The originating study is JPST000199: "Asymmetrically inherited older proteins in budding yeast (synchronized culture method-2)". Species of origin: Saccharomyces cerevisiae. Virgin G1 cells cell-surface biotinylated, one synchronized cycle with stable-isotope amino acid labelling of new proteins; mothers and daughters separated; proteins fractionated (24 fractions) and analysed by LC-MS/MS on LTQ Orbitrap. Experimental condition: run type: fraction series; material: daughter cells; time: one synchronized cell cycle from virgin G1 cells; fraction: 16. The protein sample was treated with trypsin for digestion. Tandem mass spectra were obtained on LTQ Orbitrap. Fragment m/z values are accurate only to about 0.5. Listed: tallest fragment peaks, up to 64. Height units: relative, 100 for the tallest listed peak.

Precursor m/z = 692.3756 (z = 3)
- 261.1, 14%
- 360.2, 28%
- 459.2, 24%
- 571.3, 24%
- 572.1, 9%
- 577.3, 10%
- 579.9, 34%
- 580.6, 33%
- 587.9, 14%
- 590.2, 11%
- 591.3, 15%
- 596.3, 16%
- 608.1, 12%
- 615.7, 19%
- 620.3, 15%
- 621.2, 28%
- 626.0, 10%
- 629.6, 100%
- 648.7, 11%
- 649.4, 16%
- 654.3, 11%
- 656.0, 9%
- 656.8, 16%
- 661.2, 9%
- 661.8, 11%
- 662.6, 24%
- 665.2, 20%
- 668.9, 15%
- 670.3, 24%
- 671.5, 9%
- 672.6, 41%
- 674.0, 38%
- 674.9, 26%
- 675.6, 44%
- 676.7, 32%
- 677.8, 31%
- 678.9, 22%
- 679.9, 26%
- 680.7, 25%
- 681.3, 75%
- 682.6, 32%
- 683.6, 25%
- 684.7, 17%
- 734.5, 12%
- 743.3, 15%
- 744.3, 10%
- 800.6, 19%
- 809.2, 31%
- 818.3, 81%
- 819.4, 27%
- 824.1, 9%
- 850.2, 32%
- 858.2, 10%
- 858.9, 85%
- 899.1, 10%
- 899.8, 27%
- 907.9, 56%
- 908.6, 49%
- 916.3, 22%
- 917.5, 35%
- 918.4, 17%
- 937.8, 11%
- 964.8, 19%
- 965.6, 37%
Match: GLHIGLVPENQVNNMVVNK, high
PTMs: none; Formula: C90H151N27O27S; Theoretical neutral mass: 2074.0993 Da; Matched intensity: 36%; Backbone bonds with an ion: 8 of 18; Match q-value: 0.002; Species: Saccharomyces cerevisiae; Residues the ladder does not order: G1-L6, V7-E9, N10-Q11, N18-K19
Assignments: 261.1 = y2, 360.2 = y3, 579.9 = b11++, 580.6 = y10++, 590.2 = y5, 591.3 = b6, 629.6 = b12++, 743.3 = b14++ or y13++, 809.2 = b15++, 818.3 = y7, 819.4 = y7 iso1, 858.9 = b16++, 907.9 = b17++, 917.5 = y8, 918.4 = y8 iso1